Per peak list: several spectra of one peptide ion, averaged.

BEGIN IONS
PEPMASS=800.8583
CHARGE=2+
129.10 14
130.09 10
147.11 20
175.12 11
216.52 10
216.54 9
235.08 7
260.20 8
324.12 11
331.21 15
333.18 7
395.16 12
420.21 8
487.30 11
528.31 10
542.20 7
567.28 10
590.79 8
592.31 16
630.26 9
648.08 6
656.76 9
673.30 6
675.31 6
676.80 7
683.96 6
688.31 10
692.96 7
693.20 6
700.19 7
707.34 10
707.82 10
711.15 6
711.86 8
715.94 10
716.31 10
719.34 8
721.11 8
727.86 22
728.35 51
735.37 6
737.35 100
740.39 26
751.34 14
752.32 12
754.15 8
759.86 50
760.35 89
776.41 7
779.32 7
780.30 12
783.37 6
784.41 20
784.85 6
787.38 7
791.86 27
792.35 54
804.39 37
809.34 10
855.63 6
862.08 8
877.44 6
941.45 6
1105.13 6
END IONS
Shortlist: {"QPDAM[Oxidation]THPDGM[Oxidation]QIK": 0.99}
Modified residues: oxidation on M5 and oxidation on M11
Elemental formula: C65H105N19O24S2
Bond coverage: 7 of 13
Species: Escherichia coli
Stretches of unproven order: Q1-P2, D3-T6, G10-Q12
Ions assigned:
m/z 792.35: prec-NH3++
m/z 804.39: y7
m/z 791.86: prec-H2O++
m/z 740.39: y7-CH4SO
m/z 147.11: y1
m/z 592.31: y5
m/z 129.10: y1-H2O
m/z 395.16: b4-NH3
m/z 780.30: b7-NH3
m/z 324.12: b3-NH3
m/z 688.31: y12++
m/z 707.34: y6
m/z 130.09: y1-NH3
m/z 528.31: y5-CH4SO
m/z 260.20: y2
m/z 542.20: b5-NH3
m/z 779.32: b7-H2O
m/z 941.45: y8

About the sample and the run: The sample originates from Escherichia coli. Fragmentation = HCD.